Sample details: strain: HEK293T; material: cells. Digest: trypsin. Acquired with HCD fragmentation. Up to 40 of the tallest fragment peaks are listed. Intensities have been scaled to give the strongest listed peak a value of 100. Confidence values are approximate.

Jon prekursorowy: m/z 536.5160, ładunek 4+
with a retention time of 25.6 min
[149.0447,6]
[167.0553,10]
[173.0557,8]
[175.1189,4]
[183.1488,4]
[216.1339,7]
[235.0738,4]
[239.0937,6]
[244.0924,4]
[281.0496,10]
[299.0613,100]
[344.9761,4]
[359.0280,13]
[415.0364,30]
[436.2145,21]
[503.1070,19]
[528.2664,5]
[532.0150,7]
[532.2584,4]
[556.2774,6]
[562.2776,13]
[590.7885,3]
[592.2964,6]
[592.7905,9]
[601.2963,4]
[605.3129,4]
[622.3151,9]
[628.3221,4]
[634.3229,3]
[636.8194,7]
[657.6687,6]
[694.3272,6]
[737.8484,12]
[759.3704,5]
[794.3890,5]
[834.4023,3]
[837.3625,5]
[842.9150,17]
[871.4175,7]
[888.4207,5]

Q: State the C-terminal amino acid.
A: R (arginine).

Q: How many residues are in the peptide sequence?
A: It has 21 residues.

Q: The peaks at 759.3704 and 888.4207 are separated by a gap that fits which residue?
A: gap=129.0503; residue=glutamate (E); residue mass=129.0426

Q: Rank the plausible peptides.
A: GDASKPLSDAQGKEHSVSSSR - 99%

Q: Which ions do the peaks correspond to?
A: 175.1189 = y(1) +R, 436.2145 = y(4) +SSS, 622.3151 = y(6) +SV, 759.3704 = y(7) +H, 888.4207 = y(8) +E, 601.2963 = y(11)++ +QGK, 636.8194 = y(12)++ +A, 694.3272 = y(13)++ +D, 737.8484 = y(14)++ +S, 794.3890 = y(15)++ +L, 842.9150 = y(16)++ +P, 562.2776 = y(16)+++, 657.6687 = y(19)+++ +ASK, 173.0557 = b(2) +GD, 244.0924 = b(3) +A, 556.2774 = b(6) +SKP, 871.4175 = b(9) +LSD, 628.3221 = b(13)++, 528.2664 = y(10)-H2O++, 592.2964 = y(11)-H2O++, 592.7905 = y(11)-NH3++, 834.4023 = y(16)-NH3++, 532.0150 = precursor-H2O++++, 532.2584 = precursor-NH3++++, 216.1339 = internal-SK

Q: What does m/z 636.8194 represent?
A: The peak at m/z 636.8194 comes from y(12)++, that is, the last 12 residues (AQGKEHSVSSSR), charge 2+.

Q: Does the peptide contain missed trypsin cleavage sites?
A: The chain stayed uncut after K13, which makes 1.

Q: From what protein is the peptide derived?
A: Zinc finger protein 830 (ZNF830, Q96NB3), residues 178 to 198.